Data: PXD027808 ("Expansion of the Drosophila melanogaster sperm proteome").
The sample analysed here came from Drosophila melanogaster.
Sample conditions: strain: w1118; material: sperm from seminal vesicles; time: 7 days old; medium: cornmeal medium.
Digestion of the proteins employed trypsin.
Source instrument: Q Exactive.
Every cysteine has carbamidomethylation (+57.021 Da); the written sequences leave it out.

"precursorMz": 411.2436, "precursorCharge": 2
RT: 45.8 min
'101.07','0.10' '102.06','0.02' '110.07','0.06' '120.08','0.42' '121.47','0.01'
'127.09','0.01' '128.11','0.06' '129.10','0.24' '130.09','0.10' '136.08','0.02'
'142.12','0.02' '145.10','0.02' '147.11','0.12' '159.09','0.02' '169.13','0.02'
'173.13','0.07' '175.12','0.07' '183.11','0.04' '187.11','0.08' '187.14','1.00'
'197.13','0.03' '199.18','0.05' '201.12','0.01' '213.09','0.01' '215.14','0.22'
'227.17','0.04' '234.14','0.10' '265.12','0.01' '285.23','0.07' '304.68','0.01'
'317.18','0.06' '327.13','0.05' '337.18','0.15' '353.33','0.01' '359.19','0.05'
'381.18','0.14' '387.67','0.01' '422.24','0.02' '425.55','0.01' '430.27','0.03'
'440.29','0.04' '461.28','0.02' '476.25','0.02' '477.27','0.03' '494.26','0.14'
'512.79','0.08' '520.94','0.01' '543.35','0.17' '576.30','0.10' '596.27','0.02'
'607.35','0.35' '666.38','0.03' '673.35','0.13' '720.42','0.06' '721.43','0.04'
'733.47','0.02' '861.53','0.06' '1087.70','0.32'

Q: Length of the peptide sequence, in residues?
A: Its length is 7 residues.

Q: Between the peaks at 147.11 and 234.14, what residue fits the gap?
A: A residue mass of 87.03, that of serine (S), matches the observed gap of 87.03.

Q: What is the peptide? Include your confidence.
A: {"TLLLM(+15.99)SK": "confident, 99%"}

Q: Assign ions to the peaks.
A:
- 147.11: y1
- 234.14: y2
- 381.18: y3
- 494.26: y4
- 607.35: y5
- 215.14: b2
- 129.10: y1-18
- 130.09: y1-17
- 317.18: y3-64
- 430.27: y4-64
- 476.25: y4-18
- 543.35: y5-64
- 197.13: b2-18
- 187.14: a2
- 199.18: int. LL-28
- 227.17: int. LL

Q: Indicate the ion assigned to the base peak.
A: Peak at m/z 187.14, assigned a2: the first 2 residues (TL), charge 1+, minus CO.

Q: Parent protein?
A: AT22944p (tous, Q8IHA3), residues 192 to 198.